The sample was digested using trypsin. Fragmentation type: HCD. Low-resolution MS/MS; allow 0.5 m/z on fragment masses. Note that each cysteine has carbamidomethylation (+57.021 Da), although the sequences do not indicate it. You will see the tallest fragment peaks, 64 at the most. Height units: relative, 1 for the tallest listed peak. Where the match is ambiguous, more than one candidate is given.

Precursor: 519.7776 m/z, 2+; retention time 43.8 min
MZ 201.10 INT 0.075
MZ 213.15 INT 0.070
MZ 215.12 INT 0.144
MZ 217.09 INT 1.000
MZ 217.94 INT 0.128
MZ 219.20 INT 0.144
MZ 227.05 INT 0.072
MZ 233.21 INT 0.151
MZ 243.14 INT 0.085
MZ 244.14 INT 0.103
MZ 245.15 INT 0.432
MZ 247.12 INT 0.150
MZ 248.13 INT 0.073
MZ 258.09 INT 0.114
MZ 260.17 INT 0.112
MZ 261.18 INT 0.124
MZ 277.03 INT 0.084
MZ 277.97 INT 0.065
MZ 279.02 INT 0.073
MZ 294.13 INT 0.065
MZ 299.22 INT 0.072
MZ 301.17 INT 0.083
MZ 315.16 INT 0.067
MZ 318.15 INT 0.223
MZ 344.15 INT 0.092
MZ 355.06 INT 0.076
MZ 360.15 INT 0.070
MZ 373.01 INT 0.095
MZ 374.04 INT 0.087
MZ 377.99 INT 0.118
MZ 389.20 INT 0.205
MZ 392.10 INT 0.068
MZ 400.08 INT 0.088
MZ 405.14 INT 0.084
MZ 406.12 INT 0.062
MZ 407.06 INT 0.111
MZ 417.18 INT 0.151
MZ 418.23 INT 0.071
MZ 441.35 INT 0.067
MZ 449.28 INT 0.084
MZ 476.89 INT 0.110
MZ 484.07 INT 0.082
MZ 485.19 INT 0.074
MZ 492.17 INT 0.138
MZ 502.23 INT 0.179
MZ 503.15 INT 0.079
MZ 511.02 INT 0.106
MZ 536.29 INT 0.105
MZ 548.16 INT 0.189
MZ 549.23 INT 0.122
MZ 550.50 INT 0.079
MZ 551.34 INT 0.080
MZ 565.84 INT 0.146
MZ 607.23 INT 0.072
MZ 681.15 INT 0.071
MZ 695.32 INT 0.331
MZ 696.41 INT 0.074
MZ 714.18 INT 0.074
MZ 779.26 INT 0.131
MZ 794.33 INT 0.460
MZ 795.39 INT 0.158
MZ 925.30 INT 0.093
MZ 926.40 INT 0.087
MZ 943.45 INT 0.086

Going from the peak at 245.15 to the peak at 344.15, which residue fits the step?
With a residue mass of 99.07, valine (V) matches the gap of 99.00.

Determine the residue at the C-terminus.
Lysine, symbol K.

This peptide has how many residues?
Peptide length = 9 residues.

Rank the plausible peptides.
MIVFMVNGK [0.99]

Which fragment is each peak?
318.15 y3+ | 417.18 y4+ | 548.16 y5+ | 695.32 y6+ | 794.33 y7+ | 245.15 b2+ | 344.15 b3+ | 227.05 b2-H2O+ | 217.09 a2+ | 511.02 precursor-H2O++ | 696.41 y6+ M+1 | 795.39 y7+ M+1

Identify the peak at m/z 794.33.
The ion y7+ accounts for m/z 794.33: the last 7 residues (VFMVNGK), charge 1+.